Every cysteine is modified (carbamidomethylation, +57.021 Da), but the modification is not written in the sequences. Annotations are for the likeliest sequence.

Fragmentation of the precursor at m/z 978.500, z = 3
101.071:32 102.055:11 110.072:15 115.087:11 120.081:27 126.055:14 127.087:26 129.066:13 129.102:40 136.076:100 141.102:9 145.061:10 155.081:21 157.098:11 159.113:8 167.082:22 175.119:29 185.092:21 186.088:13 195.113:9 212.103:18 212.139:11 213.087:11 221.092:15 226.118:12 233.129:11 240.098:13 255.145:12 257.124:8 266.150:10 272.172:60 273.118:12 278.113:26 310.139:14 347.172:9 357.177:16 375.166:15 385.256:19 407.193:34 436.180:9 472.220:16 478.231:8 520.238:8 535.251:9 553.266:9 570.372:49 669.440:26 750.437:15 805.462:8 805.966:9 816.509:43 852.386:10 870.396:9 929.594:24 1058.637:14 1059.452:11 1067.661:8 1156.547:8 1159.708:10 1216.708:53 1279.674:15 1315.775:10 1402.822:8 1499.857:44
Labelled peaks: 175.119 y1, 272.172 y2, 385.256 y3, 570.372 y5, 669.440 y6, 816.509 y7, 929.594 y8, 1058.637 y9, 1216.708 y11, 1315.775 y12, 1499.857 y14, 750.437 y14(2+), 1279.674 y24(2+), 221.092 b2, 278.113 b3, 375.166 b4, 472.220 b5, 870.396 b9, 255.145 y2-17, 805.462 y15-18(2+), 852.386 b9-18, 347.172 a4, 127.087 int GP-28, 129.102 int VG-28, 145.061 int SG, 155.081 int GP, 157.098 int VG, 167.082 int PS-18, 185.092 int PS, 186.088 int GQ, 195.113 int PP, 212.103 int GGP, 213.087 int PD, 226.118 int QP, 257.124 int QQ, 273.118 int SGQ, 310.139 int PPD, 407.193 int PPPD, 436.180 int YSGQ, 101.071 Imm-Q, 102.055 Imm-E, 120.081 Imm-F, 136.076 Imm-Y, 805.966 y15-18(2+) isotope
Candidate peptides:
  YGGPPPDSVYSGQQPSVGTEIFVGKIPR as its M+1 isotope (prob. 90%)
PTMs: none | Formula: C133H202N34O41 | Theoretical neutral mass: 2931.4767 Da | Explained intensity: 82% | Cleavages seen: 16 of 27 | Organism: Homo sapiens | Stretches of unproven order: Y1-G2, P6-V9, Y10-Q14, P15-S16, G18-T19, G24-K25

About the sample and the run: Sample: Homo sapiens. Sample details: material: peripheral blood mononuclear cells; treatment: untreated control; extract: nuclear proteins; method: Q Exactive LC-MS/MS. Proteolysis was carried out with trypsin. MS2 fragmentation method: HCD.